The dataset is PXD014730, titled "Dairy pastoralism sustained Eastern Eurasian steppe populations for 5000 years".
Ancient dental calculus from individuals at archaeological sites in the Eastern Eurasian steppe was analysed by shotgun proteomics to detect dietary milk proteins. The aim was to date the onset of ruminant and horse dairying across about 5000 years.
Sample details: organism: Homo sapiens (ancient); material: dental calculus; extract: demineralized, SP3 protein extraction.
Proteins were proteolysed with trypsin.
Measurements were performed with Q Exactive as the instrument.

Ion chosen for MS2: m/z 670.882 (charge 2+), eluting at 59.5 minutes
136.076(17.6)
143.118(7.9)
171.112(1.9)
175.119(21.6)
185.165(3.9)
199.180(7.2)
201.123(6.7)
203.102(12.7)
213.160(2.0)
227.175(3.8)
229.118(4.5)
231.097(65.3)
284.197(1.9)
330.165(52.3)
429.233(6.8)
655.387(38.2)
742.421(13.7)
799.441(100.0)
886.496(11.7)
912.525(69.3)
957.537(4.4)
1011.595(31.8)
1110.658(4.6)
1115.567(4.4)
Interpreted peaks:
ion	m/z
y1	175.12
y7	655.39
y8	742.42
y9	799.44
y10	912.53
y11	1011.60
y12	1110.66
b2	231.10
b3	330.17
b4	429.23
a2	203.10
internal LG-CO	143.12
internal LG	171.11
internal VL-CO	185.17
internal EV-CO	201.12
internal VL	213.16
internal EV	229.12
Proposed peptides:
#1 TEVVLGSPGGVLGR	almost certain
PTMs: none; Chemical formula: C58H101N17O19; Explained intensity: 90%; Precursor neutral mass: 1339.749 Da; Residues the ladder does not order: T1-E2, P8-G13